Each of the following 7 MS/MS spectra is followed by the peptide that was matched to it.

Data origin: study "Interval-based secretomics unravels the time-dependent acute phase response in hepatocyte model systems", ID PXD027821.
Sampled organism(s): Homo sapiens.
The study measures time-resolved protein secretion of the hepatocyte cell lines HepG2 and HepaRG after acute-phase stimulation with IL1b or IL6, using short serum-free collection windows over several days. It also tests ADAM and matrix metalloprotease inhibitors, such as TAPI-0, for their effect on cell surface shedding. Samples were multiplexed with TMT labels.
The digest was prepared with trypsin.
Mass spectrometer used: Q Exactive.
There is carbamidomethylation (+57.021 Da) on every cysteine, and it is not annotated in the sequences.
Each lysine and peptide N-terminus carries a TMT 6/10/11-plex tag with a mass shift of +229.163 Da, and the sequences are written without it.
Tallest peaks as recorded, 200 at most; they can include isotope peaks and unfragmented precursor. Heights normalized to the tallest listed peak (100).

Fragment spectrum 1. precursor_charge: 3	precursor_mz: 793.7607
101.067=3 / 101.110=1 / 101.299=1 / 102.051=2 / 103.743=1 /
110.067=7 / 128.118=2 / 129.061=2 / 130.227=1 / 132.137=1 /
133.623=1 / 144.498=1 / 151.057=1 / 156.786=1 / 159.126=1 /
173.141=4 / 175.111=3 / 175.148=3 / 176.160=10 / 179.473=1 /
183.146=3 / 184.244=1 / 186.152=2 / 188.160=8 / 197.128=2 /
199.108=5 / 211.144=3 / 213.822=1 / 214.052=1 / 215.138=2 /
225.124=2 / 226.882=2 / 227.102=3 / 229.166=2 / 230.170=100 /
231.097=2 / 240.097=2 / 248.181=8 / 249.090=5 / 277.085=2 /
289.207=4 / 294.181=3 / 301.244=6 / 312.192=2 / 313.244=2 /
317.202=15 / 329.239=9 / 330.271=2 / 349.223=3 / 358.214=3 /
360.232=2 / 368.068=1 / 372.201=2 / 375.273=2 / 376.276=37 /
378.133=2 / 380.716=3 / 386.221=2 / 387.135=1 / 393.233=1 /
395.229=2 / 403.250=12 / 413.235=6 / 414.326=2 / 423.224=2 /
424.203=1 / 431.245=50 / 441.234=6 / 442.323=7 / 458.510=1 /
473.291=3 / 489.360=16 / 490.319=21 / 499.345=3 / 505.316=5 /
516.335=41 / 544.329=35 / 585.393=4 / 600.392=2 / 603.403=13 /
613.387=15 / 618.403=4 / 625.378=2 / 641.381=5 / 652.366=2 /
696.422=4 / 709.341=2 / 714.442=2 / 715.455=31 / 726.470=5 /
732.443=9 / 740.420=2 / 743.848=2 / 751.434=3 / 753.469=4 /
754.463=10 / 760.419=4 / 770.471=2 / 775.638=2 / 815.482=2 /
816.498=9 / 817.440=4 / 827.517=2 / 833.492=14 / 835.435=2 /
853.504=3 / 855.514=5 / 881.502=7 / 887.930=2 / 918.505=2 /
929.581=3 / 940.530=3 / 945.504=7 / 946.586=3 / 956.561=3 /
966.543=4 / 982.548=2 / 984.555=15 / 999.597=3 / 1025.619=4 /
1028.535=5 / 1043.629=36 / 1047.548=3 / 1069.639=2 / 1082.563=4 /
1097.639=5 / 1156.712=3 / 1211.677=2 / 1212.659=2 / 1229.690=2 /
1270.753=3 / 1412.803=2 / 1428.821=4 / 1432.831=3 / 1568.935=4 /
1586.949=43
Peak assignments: 230.170 -> whole tag | 294.181 -> int(LTP-18) | 301.244 -> a1 | 312.192 -> int(LTP) | 329.239 -> b1 | 349.223 -> y4-18^2 | 376.276 -> y1 | 378.133 -> int(TM[Oxidation]E) | 414.326 -> a2 | 441.234 -> int(LTPE) | 442.323 -> b2 | 489.360 -> y2 | 499.345 -> b3 | 585.393 -> a4 | 600.392 -> y3-18 | 613.387 -> b4 | 618.403 -> y3 | 696.422 -> b5-64 | 715.455 -> y4 | 760.419 -> b5 | 816.498 -> y5 | 817.440 -> b6 | 881.502 -> b7-64 | 929.581 -> y6 | 945.504 -> b7 | 982.548 -> b8-64 | 1028.535 -> b8-18
Possible identities:
  VIGNM[Oxidation]GQTM[Oxidation]EQLTPELK	firm
Share of listed intensity explained: 34% | Bond coverage: 13 of 16 | Observed mass: 2378.260 Da

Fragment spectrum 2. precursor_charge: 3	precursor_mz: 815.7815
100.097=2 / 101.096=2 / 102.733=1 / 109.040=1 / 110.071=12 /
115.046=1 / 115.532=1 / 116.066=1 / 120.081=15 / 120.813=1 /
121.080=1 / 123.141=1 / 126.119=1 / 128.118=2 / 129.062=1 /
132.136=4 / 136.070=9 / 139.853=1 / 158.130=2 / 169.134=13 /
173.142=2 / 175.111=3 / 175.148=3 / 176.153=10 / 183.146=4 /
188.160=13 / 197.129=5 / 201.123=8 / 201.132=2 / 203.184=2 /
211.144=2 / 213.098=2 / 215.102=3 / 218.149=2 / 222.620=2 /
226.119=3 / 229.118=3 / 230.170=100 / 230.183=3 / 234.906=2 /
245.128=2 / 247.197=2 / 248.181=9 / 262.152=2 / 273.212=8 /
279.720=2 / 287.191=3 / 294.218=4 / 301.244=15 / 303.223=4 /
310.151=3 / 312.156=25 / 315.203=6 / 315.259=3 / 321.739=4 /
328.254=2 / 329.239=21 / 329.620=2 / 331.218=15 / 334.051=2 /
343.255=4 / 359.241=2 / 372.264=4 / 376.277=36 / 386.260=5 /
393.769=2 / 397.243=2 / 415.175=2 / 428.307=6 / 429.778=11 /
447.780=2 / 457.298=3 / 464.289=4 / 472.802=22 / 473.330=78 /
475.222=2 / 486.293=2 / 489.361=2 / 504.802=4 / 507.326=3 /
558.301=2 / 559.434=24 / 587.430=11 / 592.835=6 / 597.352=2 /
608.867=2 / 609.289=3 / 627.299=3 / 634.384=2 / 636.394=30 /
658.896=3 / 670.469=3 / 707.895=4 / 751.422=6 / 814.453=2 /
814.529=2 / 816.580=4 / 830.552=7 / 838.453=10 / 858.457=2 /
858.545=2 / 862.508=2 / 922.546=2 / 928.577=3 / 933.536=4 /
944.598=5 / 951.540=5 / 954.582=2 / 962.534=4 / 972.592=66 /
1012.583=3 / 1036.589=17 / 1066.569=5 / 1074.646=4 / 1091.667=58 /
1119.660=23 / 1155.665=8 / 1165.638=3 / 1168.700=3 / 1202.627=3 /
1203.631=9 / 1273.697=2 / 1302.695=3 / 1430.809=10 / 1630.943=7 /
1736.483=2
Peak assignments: 120.081 -> F immonium | 126.119 -> tag reporter | 230.170 -> whole tag | 294.218 -> b1^2 | 312.156 -> int(PVD) | 376.277 -> y1 | 473.330 -> y2 | 559.434 -> a1 | 587.430 -> b1 | 627.299 -> int(PVDLSD) | 636.394 -> y3 | 670.469 -> b2-64 | 751.422 -> y4 | 838.453 -> y5 | 858.545 -> b4-64 | 922.546 -> b4 | 933.536 -> y6-18 | 951.540 -> y6 | 972.592 -> b5-64 | 1036.589 -> b5 | 1066.569 -> y7 | 1119.660 -> b6-64 | 1165.638 -> y8 | 1430.809 -> b9-64
Possible identities:
  KM[Oxidation]TSNFPVDLSDYPK	firm
Share of listed intensity explained: 50% | Bond coverage: 11 of 14 | Observed mass: 2444.323 Da

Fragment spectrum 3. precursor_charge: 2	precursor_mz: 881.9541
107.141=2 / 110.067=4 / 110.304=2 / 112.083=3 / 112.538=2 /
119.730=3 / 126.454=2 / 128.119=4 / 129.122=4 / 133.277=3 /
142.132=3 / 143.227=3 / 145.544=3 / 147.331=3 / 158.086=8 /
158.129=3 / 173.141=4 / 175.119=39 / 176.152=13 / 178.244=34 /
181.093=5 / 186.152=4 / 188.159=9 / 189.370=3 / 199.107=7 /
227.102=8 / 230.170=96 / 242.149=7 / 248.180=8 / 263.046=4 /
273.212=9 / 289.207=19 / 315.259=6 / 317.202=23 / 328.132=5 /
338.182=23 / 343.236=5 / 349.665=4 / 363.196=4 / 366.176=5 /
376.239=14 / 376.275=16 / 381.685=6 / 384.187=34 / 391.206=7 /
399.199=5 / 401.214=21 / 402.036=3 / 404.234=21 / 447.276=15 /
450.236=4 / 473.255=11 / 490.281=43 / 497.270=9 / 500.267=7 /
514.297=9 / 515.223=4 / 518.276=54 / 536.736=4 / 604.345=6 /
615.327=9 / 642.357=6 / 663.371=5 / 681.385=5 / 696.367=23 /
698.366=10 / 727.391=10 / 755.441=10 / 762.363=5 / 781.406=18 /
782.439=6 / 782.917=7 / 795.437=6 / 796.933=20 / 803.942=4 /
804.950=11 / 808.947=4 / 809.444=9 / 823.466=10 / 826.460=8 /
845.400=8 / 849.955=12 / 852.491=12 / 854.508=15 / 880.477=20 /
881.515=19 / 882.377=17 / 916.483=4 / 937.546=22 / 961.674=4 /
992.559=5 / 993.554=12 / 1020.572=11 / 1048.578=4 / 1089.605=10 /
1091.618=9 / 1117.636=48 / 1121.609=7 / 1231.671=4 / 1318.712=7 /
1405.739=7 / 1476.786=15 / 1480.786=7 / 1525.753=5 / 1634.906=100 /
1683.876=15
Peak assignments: 175.119 -> y1 | 230.170 -> whole tag | 289.207 -> a1 | 317.202 -> b1 | 376.239 -> a2 | 384.187 -> y3-17 | 401.214 -> y3 | 404.234 -> b2 | 490.281 -> a3 | 497.270 -> y4-17 | 500.267 -> b3-18 | 514.297 -> y4 | 518.276 -> b3 | 615.327 -> b4 | 642.357 -> y5 | 698.366 -> b5-64 | 755.441 -> y6 | 762.363 -> b5 | 845.400 -> b6-64 | 849.955 -> p-64^2 | 854.508 -> y7 | 937.546 -> y8-64
Possible identities:
  SSNPM[Oxidation]M[Oxidation]VLQLPER	firm
Share of listed intensity explained: 38% | Bond coverage: 11 of 12 | Observed mass: 1761.894 Da

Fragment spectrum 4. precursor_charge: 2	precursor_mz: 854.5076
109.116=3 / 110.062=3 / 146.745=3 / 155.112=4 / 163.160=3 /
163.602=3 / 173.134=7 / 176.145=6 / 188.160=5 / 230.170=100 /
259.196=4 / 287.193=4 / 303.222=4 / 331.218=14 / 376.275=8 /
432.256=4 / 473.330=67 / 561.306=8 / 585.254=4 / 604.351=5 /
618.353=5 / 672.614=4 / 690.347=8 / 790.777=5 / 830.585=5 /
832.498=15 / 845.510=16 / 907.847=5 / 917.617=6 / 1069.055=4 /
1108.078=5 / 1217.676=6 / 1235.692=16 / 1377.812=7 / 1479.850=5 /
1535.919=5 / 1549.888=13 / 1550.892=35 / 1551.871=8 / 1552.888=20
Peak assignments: 230.170 -> whole tag | 303.222 -> a1 | 331.218 -> b1 | 376.275 -> y1 | 473.330 -> y2 | 561.306 -> b3 | 618.353 -> b7^2 | 690.347 -> b4 | 830.585 -> y3 | 845.510 -> p-18^2 | 917.617 -> y4 | 1217.676 -> b7-18 | 1235.692 -> b7 | 1377.812 -> y8
Possible identities:
  TTEETSKPK	firm
Share of listed intensity explained: 59% | Bond coverage: 7 of 8 | Observed mass: 1707.001 Da

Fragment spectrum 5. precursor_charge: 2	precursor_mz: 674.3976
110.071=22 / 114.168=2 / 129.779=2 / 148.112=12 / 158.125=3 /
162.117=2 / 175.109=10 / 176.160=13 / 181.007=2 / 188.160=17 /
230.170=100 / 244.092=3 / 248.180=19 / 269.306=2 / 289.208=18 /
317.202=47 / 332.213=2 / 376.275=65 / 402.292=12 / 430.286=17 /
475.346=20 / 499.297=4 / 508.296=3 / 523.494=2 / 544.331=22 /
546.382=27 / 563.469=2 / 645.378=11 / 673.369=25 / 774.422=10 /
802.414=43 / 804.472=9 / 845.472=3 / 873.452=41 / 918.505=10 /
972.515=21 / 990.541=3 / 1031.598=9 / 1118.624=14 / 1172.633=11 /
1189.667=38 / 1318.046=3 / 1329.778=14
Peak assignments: 230.170 -> whole tag | 244.092 -> int(NE) | 289.208 -> a1 | 317.202 -> b1 | 376.275 -> y1 | 402.292 -> a2 | 430.286 -> b2 | 475.346 -> y2 | 544.331 -> b3 | 546.382 -> y3 | 774.422 -> a5 | 802.414 -> b5 | 804.472 -> y5 | 873.452 -> b6 | 918.505 -> y6 | 972.515 -> b7 | 1031.598 -> y7
Possible identities:
  SLNEEAVK	firm
Share of listed intensity explained: 66% | Bond coverage: 6 of 7 | Observed mass: 1346.781 Da

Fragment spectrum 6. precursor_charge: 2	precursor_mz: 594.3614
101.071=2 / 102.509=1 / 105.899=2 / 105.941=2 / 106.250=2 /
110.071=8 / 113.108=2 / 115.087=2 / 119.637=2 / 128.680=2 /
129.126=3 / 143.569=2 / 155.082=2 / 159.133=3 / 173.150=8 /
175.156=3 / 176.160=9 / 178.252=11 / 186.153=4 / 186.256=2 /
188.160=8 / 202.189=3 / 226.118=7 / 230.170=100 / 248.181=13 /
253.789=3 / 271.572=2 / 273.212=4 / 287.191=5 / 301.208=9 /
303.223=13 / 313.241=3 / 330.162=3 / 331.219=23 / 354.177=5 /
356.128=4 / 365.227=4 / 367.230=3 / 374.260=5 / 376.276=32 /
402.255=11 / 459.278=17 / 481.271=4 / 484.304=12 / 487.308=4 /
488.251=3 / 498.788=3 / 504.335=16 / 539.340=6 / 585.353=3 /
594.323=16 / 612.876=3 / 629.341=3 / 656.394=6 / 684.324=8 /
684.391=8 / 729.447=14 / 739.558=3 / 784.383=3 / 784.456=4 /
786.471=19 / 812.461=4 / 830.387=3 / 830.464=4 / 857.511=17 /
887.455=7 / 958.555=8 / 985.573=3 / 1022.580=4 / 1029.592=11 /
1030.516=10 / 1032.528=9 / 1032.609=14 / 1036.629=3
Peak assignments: 101.071 -> Q immonium | 129.126 -> tag reporter | 226.118 -> int(AGP) | 230.170 -> whole tag | 303.223 -> a1 | 331.219 -> b1 | 354.177 -> int(PQQ) | 365.227 -> y4^2 | 374.260 -> a2 | 376.276 -> y1 | 402.255 -> b2 | 459.278 -> b3 | 487.308 -> y2-17 | 504.335 -> y2 | 585.353 -> p-18^2 | 656.394 -> a5 | 684.391 -> b5 | 729.447 -> y4 | 786.471 -> y5 | 857.511 -> y6
Possible identities:
  TAGPQQK	firm
Share of listed intensity explained: 53% | Bond coverage: 5 of 6 | Observed mass: 1186.708 Da

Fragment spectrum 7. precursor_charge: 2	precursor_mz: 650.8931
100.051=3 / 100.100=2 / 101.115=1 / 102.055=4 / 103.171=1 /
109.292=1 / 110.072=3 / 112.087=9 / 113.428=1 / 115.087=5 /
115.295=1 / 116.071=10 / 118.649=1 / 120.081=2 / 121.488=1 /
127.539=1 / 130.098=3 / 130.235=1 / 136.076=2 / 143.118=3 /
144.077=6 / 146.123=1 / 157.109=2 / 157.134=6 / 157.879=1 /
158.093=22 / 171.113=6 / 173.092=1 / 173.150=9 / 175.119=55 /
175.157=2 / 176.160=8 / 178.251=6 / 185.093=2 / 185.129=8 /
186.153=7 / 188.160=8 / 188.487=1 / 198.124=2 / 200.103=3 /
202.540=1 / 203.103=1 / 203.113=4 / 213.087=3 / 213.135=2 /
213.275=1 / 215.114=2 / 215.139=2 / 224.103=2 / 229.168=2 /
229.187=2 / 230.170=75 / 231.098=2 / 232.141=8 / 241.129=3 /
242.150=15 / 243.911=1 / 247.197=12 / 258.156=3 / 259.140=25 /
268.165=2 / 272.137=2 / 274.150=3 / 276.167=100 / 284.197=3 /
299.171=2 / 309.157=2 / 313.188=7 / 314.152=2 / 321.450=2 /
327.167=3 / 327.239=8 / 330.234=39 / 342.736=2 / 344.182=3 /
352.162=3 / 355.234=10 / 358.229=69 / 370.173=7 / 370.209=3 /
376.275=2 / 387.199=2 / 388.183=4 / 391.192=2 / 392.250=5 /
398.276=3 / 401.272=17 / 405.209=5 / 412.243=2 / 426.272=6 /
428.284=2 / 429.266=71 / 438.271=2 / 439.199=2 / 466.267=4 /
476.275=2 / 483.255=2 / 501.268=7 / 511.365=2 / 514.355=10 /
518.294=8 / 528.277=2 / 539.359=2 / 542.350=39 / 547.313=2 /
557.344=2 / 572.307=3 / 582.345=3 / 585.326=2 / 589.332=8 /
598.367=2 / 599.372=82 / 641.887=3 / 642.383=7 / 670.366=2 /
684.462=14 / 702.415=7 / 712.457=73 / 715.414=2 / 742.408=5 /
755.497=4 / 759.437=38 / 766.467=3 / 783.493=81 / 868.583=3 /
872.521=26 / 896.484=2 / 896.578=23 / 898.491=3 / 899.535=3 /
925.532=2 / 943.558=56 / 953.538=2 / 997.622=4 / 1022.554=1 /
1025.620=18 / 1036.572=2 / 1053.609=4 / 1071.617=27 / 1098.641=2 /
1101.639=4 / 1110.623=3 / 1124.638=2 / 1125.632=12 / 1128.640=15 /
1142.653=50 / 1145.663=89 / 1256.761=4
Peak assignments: 102.055 -> E immonium | 112.087 -> R-17 immonium | 143.118 -> int(IG-28) | 157.109 -> y1-18 | 157.134 -> int(AI-28) | 158.093 -> y1-17 | 171.113 -> int(IG) | 175.119 -> y1 | 185.129 -> int(AI) | 203.103 -> int(ET-28) | 213.087 -> int(ET-18) | 230.170 -> whole tag | 231.098 -> int(ET) | 242.150 -> int(AIG) | 258.156 -> y2-18 | 259.140 -> y2-17 | 276.167 -> y2 | 284.197 -> int(IGI) | 330.234 -> a1 | 344.182 -> int(LET) | 355.234 -> int(AIGI) | 358.229 -> b1 | 387.199 -> y3-18 | 388.183 -> y3-17 | 401.272 -> a2 | 405.209 -> y3 | 412.243 -> b2-17 | 429.266 -> b2 | 501.268 -> y4-17 | 514.355 -> a3 | 518.294 -> y4 | 542.350 -> b3 | 572.307 -> y5-17 | 582.345 -> b4-17 | 589.332 -> y5 | 599.372 -> b4 | 641.887 -> p-18^2 | 642.383 -> p-17^2 | 684.462 -> a5 | 702.415 -> y6 | 712.457 -> b5 | 742.408 -> y7-17 | 755.497 -> a6 | 759.437 -> y7 | 766.467 -> b6-17 | 783.493 -> b6 | 868.583 -> a7 | 872.521 -> y8 | 896.578 -> b7 | 943.558 -> y9 | 997.622 -> a8 | 1025.620 -> b8
Possible identities:
  QAIGIALETR	firm
Share of listed intensity explained: 70% | Bond coverage: 9 of 9 | Observed mass: 1299.772 Da